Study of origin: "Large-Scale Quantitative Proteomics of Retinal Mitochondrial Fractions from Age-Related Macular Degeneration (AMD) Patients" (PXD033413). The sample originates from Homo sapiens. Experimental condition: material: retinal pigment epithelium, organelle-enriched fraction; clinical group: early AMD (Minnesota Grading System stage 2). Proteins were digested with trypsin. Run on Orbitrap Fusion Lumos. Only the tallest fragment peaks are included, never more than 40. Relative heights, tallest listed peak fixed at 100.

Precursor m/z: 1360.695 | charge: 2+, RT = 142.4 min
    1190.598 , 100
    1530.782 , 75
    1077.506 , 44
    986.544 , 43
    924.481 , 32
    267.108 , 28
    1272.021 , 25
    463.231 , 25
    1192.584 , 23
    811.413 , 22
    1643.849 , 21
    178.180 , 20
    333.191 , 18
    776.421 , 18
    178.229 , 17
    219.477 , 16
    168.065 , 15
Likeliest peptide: HEPVGVC[Carbamidomethyl]GQIIPWNFPLLMQAWK (90%)
Mods: carbamidomethylation on C7; Formula: C128H190N32O30S2; Calculated monoisotopic mass: 2719.3767 Da; Intensity explained: 69%; Bond coverage: 7 of 22; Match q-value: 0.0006; Taxon: Homo sapiens; Order taken from the database: H1-E2, P3-V4, G5-I10, P12-F15, P16-L17, L18-A21, W22-K23
Annotation: {"b2": 267.108, "y2": 333.191, "b4": 463.231, "y6": 776.421, "y8": 986.544, "b10": 1077.506, "b11": 1190.598, "y12": 1530.782, "y13": 1643.849}